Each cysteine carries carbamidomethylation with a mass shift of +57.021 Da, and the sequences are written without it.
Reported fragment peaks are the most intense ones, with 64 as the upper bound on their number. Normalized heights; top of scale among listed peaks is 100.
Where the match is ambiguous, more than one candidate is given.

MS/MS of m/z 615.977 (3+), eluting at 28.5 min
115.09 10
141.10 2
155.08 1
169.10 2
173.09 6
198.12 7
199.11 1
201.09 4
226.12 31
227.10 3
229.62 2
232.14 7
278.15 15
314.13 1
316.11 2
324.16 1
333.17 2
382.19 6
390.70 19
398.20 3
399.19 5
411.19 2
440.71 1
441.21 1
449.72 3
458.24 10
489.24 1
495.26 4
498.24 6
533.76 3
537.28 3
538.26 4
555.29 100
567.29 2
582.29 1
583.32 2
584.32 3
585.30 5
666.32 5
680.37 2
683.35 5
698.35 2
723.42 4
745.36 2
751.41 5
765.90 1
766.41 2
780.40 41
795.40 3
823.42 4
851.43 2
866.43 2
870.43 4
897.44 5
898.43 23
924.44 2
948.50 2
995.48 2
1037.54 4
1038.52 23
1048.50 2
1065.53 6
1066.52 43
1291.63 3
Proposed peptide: AEN[+0.9840]LRPSEPAPQPPEGR
Match confidence: 99%
Molecular formula: C78H124N24O28 | Calculated mass: 1844.9017 Da | Explained intensity: 87% | Cleavages seen: 10 of 16 | Protein: Phosphatidylinositol polyphosphate 5-phosphatase type IV (INPP5E, Q9NRR6) | Protein positions: 5-21
Identified fragments:
115.09 10 ?
141.10 2 internal-PA-CO
155.08 1 ?
169.10 2 internal-PA
173.09 6 a2
198.12 7 internal-PQ-CO
199.11 1 internal-EP-CO
201.09 4 b2
226.12 31 internal-PQ
227.10 3 internal-EP
229.62 2 y4++
232.14 7 y2
278.15 15 y5++
314.13 1 internal-PSE
316.11 2 b3
324.16 1 internal-PPE
333.17 2 y6-H2O++
382.19 6 y7-NH3++
390.70 19 y7++
398.20 3 ?
399.19 5 ?
411.19 2 b4-H2O
440.71 1 b8-H2O++
441.21 1 y4-NH3
449.72 3 b8++
458.24 10 y4
489.24 1 b9-H2O++
495.26 4 ?
498.24 6 b9++
533.76 3 b10++
537.28 3 y5-H2O
538.26 4 y5-NH3
555.29 100 y5
567.29 2 b5-H2O
582.29 1 b11++
583.32 2 ?
584.32 3 ?
585.30 5 b5
666.32 5 y6-NH3
680.37 2 ?
683.35 5 y6
698.35 2 ?
723.42 4 ?
745.36 2 ?
751.41 5 ?
765.90 1 y14++
766.41 2 ?
780.40 41 y7
795.40 3 ?
823.42 4 y15++
851.43 2 y8
866.43 2 ?
870.43 4 a8
897.44 5 ?
898.43 23 b8
924.44 2 ?
948.50 2 y9
995.48 2 b9
1037.54 4 ?
1038.52 23 a10
1048.50 2 b10-H2O
1065.53 6 ?
1066.52 43 b10
1291.63 3 b12

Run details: The sample analysed here came from Homo sapiens. enzyme=trypsin. Ion dissociation was performed by HCD.